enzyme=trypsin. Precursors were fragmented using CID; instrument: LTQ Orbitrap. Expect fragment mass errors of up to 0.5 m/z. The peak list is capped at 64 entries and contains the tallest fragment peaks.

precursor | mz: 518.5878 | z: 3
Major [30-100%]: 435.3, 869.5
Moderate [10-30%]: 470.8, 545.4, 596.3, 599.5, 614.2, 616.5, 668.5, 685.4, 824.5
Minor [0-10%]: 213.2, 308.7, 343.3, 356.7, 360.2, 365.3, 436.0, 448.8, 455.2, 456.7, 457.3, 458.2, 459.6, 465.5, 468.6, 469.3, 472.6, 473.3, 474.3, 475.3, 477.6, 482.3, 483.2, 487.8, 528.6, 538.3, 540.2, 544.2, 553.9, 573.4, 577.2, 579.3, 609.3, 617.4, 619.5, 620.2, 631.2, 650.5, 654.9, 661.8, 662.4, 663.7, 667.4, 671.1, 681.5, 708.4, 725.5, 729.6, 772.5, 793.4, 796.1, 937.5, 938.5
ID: NLEASVAPYADEFK (prob. 99%)
Monoisotopic mass: 1552.7409 Da
Matched intensity: 48%
Bond coverage: 6 of 13
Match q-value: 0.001
Neutral mass: 1552.742 Da
Stretches of unproven order: N1-L2, A4-V6, P8-Y9, D11-K14
Explained peaks: b7^2+ = 343.3, y7^2+ = 435.3, y8^2+ = 470.8, b9^2+ = 473.3, y4 = 538.3, b6-H2O = 596.3, y11^2+ = 599.5, y5 = 609.3, y12^2+ = 663.7, b7-H2O = 667.4, b7 = 685.4, y7 = 869.5